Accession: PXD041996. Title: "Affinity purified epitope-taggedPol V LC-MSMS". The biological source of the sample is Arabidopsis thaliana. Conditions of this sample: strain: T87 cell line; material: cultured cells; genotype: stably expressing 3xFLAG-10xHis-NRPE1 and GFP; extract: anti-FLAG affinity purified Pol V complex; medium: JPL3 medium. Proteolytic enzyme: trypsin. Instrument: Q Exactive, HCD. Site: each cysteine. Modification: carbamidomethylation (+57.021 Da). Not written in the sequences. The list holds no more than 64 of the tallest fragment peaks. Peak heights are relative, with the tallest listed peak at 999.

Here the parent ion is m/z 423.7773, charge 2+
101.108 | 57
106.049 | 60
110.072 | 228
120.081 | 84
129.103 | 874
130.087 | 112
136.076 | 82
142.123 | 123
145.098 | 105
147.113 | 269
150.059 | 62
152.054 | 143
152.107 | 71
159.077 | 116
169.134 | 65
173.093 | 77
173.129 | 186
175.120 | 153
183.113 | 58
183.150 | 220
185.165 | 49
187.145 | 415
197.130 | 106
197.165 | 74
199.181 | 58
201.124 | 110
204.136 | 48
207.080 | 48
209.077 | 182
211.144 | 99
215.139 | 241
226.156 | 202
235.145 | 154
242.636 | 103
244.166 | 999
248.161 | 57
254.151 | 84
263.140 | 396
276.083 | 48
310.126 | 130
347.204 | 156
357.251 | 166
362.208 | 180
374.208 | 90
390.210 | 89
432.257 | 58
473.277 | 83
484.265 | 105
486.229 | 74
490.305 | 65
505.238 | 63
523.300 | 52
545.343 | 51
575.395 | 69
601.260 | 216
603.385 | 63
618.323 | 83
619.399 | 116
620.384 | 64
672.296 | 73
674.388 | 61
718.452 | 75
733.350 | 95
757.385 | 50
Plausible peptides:
1) KVYVLPK, probability 98%
Explained intensity: 39%
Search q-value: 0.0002
Neutral mass: 845.540 Da
Order not shown by the fragments: V2-V4
Peak identities: 101.108: a1 | 129.103: y1-H2O | 130.087: y1-NH3 | 136.076: imm. Y | 147.113: y1 | 211.144: b2-NH3 | 226.156: y2-H2O | 244.166: y2 | 357.251: y3 | 362.208: int VYV | 374.208: b3-NH3 | 473.277: b4-NH3 | 490.305: b4 | 575.395: a5 | 603.385: b5 | 718.452: y6